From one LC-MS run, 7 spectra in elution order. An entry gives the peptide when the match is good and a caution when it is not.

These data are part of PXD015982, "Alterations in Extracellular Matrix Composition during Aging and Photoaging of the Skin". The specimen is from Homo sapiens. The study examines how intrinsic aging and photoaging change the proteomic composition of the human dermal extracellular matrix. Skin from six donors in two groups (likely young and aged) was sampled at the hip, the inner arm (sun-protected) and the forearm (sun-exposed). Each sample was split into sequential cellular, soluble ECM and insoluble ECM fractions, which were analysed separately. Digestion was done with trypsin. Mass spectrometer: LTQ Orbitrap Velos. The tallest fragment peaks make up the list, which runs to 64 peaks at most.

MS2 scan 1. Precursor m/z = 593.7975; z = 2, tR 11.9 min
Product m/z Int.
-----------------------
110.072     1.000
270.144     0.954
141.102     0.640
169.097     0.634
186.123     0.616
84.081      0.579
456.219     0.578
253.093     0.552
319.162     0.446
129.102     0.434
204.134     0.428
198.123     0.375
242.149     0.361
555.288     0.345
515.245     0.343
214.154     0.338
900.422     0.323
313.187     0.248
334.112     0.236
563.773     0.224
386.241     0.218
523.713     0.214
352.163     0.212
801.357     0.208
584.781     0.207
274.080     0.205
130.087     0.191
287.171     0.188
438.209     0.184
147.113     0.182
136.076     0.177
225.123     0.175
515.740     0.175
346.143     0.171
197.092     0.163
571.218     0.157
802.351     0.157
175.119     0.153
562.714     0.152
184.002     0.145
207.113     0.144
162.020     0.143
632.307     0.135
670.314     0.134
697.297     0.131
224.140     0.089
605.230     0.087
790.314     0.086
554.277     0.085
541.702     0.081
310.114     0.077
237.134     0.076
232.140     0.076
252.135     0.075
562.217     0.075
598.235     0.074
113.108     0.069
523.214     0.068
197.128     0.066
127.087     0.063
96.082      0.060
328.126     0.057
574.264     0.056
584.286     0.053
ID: TK(cam)VMDVHDGK (medium, 70%); alternatively (cam)-TKVMDVHDGK (very low, 5%); alternatively anything else (very low, 25%)
Fragment matches, assuming the first:
y1: 147.113
y2: 204.134
y3: 319.162
y4: 456.219
y5: 555.288
y6: 670.314
y7: 801.357
y8: 900.422
b2: 287.171
b3: 386.241
b5: 632.307
y1-H2O: 129.102
y1-NH3: 130.087
y2-H2O: 186.123
y4-H2O: 438.209
b2-NH3: 270.144
int HDG: 310.114
int VMD: 346.143
int DVH: 352.163
immonium K-NH3: 84.081
immonium H: 110.072

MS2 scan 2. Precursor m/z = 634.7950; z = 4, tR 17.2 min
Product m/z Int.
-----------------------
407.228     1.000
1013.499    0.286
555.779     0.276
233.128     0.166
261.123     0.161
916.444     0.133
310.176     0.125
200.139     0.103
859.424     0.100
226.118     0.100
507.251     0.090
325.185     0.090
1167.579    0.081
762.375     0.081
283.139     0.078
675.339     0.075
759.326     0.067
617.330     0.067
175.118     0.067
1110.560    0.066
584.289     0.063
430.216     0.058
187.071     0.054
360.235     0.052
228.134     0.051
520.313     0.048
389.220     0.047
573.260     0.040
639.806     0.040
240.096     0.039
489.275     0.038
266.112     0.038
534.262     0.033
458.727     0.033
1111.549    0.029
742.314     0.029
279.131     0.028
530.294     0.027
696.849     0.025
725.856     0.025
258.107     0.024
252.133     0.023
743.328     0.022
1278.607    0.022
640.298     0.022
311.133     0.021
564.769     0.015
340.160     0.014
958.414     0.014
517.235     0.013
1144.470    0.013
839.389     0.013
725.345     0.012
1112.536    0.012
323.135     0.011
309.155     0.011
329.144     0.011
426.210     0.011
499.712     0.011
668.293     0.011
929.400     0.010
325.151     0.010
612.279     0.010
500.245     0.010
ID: GESGNKGEP(ox)GSAGPQGPPGPSGEEGKR (medium, 70%); alternatively anything else (very low, 30%)
Fragment matches:
y1: 175.118
y3: 360.235
y4: 489.275
y6: 675.339
y7: 762.375
y8: 859.424
y8(2+): 430.216
y9: 916.444
y9(2+): 458.727
y10: 1013.499
y10(2+): 507.251
y11: 1110.560
y11(2+): 555.779
y12: 1167.579
y12(2+): 584.289
y14(2+): 696.849
b2: 187.071
b6: 573.260
b8: 759.326
b10: 929.400
b13: 1144.470
y13-NH3: 1278.607
y13-NH3(2+): 639.806
b7-H2O: 612.279
b11-H2O(2+): 499.712
int PQ: 226.118
int P(ox)GS-H2O: 240.096
int GPP: 252.133
int P(ox)GS: 258.107
int GPQ: 283.139
int GPPG: 309.155
int P(ox)GSA: 329.144
int GPQG: 340.160
int PQGPPG: 534.262

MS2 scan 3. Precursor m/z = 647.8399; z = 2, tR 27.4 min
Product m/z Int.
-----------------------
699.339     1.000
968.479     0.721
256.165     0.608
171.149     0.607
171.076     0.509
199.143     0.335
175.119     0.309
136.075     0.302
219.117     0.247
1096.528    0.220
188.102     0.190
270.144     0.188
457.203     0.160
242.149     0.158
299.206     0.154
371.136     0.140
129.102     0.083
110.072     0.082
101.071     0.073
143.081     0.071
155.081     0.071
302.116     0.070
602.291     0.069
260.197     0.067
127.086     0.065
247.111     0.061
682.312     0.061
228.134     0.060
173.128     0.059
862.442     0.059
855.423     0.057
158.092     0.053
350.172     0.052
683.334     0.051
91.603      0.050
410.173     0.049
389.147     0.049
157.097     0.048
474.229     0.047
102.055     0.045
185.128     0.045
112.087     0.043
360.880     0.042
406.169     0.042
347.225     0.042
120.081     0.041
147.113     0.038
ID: VVGAP(ox)GVPGAP(ox)GER (medium, 75%); alternatively anything else (very low, 25%)
Fragment matches:
y1: 175.119
y4: 474.229
y6: 602.291
y7: 699.339
y7(2+): 350.172
y9: 855.423
y10: 968.479
y12: 1096.528
b2: 199.143
b3: 256.165
y1-NH3: 158.092
y4-NH3: 457.203
y7-NH3: 682.312
a2: 171.149
int PG-CO: 127.086
int VG-CO: 129.102
int P(ox)G-CO: 143.081
int PG: 155.081
int VG: 157.097
int P(ox)G: 171.076
int VGA: 228.134
int P(ox)GV: 270.144
immonium E: 102.055
immonium R-NH3: 112.087

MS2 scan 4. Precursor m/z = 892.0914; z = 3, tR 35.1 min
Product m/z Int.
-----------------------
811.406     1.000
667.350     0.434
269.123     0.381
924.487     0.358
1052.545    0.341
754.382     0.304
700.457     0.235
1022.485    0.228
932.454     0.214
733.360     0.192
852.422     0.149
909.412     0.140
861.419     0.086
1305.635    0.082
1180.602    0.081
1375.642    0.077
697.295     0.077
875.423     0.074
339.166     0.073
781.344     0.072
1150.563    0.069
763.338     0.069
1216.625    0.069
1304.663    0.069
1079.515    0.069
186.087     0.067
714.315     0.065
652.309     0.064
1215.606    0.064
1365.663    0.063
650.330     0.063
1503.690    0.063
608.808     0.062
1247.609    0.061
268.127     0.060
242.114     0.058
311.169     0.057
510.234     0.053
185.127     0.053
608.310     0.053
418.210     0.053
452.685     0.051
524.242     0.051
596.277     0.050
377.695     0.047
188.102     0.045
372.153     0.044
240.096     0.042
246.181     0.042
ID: GFP(ox)GNPGAP(ox)GSP(ox)GPAGQQGAIGSP(ox)GPAGPR (very low, 15%); alternatively GFPGNP(ox)GAP(ox)GSP(ox)GPAGQQGAIGSP(ox)GPAGPR (very low, 15%); alternatively anything else (medium, 70%)
Fragment matches, assuming the first:
y7: 667.350
y8: 754.382
y8(2+): 377.695
y9: 811.406
y10: 924.487
y12: 1052.545
y13: 1180.602
y19(2+): 852.422
b8: 714.315
y7-NH3: 650.330
b8-NH3: 697.295
int AI: 185.127
int GQ: 186.087
int GAP(ox): 242.114
int P(ox)GP: 268.127
int GNP: 269.123
int PGAP(ox): 339.166
int P(ox)GPAGQ: 524.242

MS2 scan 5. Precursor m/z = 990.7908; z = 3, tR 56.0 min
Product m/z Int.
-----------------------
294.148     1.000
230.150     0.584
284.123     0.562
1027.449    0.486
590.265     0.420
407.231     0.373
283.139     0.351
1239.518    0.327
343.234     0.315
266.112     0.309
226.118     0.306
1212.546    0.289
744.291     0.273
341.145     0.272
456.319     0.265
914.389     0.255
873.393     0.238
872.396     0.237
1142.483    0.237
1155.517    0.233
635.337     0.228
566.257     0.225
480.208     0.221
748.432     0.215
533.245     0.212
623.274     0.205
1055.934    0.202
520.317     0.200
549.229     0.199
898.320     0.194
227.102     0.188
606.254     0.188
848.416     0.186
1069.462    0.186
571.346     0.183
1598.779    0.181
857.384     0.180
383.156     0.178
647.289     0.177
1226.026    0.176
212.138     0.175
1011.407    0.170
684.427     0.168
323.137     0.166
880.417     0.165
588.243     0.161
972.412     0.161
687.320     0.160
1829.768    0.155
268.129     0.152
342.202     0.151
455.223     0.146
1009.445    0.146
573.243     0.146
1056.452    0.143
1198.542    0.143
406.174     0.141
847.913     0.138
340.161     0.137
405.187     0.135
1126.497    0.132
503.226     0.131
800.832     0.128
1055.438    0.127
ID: GPEGPQGPP(ox)GHQGPP(ox)GPDEC(cam)EILDIIM(ox)K (very low, 30%); alternatively anything else (medium, 70%)
Fragment matches:
y2: 294.148
y3: 407.231
y4: 520.317
y5: 635.337
y6: 748.432
b3: 284.123
b4: 341.145
b6: 566.257
b7: 623.274
b11: 1027.449
b12: 1155.517
b13: 1212.546
b21(2+): 1055.438
b24(2+): 1226.026
y2-CH4SO: 230.150
y3-CH4SO: 343.234
y4-CH4SO: 456.319
y5-CH4SO: 571.346
y6-CH4SO: 684.427
b3-H2O: 266.112
b4-H2O: 323.137
b6-NH3: 549.229
b7-NH3: 606.254
b10-H2O: 872.396
b11-H2O: 1009.445
int GPP(ox): 268.129
int GPQ: 283.139
int GPQG: 340.161
int ILD: 342.202
int P(ox)GPD: 383.156
int PP(ox)GH: 405.187
int PP(ox)GPD: 480.208
int PP(ox)GHQ: 533.245
int PP(ox)GHQG: 590.265
int PDEC(cam)EI: 744.291
b10-H2O M+1: 873.393
b21(2+) M+1: 1055.934

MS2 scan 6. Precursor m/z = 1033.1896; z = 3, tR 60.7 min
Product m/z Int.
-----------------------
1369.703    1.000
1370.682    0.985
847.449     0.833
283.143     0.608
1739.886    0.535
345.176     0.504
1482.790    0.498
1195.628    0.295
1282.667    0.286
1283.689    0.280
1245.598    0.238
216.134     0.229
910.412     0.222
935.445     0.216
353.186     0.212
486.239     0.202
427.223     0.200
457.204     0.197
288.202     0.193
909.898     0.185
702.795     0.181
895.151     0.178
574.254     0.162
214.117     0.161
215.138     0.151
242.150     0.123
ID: SKELTTEIDNNIEQISSYK(cam)SEITELR (low, 40%); alternatively anything else (low, 60%)
Fragment matches:
y2: 288.202
y7: 847.449
y9: 1195.628
y10: 1282.667
y11: 1369.703
y12: 1482.790
y14: 1739.886
b2: 216.134
b3: 345.176
b11: 1245.598
int LT: 215.138
int QI: 242.150
int IDNN: 457.204

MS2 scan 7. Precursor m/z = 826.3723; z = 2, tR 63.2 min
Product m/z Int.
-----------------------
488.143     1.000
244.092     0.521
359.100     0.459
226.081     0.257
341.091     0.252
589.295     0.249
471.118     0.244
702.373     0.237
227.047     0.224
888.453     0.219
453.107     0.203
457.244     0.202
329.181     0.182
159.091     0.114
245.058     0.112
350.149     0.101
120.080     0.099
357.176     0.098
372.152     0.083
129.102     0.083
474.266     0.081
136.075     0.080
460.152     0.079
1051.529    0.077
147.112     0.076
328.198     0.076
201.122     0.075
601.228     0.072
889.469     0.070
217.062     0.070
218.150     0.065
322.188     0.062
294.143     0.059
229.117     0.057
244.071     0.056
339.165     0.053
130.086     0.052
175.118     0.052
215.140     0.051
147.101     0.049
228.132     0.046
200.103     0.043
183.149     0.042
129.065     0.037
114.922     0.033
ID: C(pyrocam)TNELYWLDQQAK (medium, 75%); alternatively anything else (very low, 25%)
Fragment matches:
y1: 147.112
y2: 218.150
y4: 474.266
y5: 589.295
y6: 702.373
y7: 888.453
y8: 1051.529
b2: 245.058
b3: 359.100
b4: 488.143
b5: 601.228
y1-H2O: 129.102
y1-NH3: 130.086
y2-NH3: 201.122
y3-H2O: 328.198
y3-NH3: 329.181
y4-NH3: 457.244
b2-H2O: 227.047
b3-H2O: 341.091
b4-NH3: 471.118
a2: 217.062
a4: 460.152
int QA: 200.103
int NE-H2O: 226.081
int LD: 229.117
int NE: 244.092
int NEL-H2O: 339.165
int YW: 350.149
int NEL: 357.176
int DQQ: 372.152
immonium Y: 136.075
immonium W: 159.091